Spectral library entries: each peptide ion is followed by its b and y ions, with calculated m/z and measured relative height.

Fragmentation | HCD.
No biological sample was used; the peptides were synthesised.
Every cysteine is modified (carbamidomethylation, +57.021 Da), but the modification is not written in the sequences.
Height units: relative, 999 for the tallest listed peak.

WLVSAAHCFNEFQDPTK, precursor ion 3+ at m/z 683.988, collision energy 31
147.113;536 = y1
248.160;87 = y2
300.171;425 = b2
345.213;999 = y3
399.239;52 = b3
460.240;69 = y4
711.809;247 = y11²⁺
735.367;176 = y6
826.362;353 = y14²⁺
864.410;155 = y7
875.896;643 = y15²⁺
932.438;241 = y16²⁺
978.453;68 = y8
1125.521;63 = y9
1285.552;264 = y10
1422.611;60 = y11

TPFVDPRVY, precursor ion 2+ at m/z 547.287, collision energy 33
182.081;160 = y1
199.108;61 = b2
346.176;68 = b3
407.216;3 = b7²⁺
437.251;3 = y3
445.245;19 = b4
448.237;4 = y7²⁺
456.751;5 = b8²⁺
496.764;139 = y8²⁺
534.303;999 = y4
560.271;82 = b5
649.330;55 = y5
748.399;87 = y6
895.467;159 = y7
912.494;41 = b8
992.520;19 = y8

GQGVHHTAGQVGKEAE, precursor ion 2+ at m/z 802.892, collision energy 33
148.060;65 = y1
186.087;160 = b2
219.098;34 = y2
243.109;185 = b3
342.177;64 = b4
348.140;38 = y3
394.694;25 = b8²⁺
423.204;32 = b9²⁺
476.235;197 = y4
479.236;406 = b5
487.234;403 = b10²⁺
533.257;463 = y5
536.768;191 = b11²⁺
563.778;46 = y11²⁺
565.279;191 = b12²⁺
616.295;293 = b6
629.326;344 = b13²⁺
632.307;325 = y12²⁺
632.325;325 = y6
681.842;15 = y13²⁺
693.847;999 = b14²⁺
710.352;122 = y14²⁺
717.343;170 = b7
729.366;636 = b15²⁺
760.384;47 = y7
788.380;224 = b8
817.405;123 = y8
845.401;117 = b9
888.442;115 = y9
973.460;491 = b10
989.490;163 = y10
1072.528;504 = b11
1126.549;251 = y11
1129.550;297 = b12
1257.645;51 = b13
1263.608;116 = y12
1419.698;23 = y14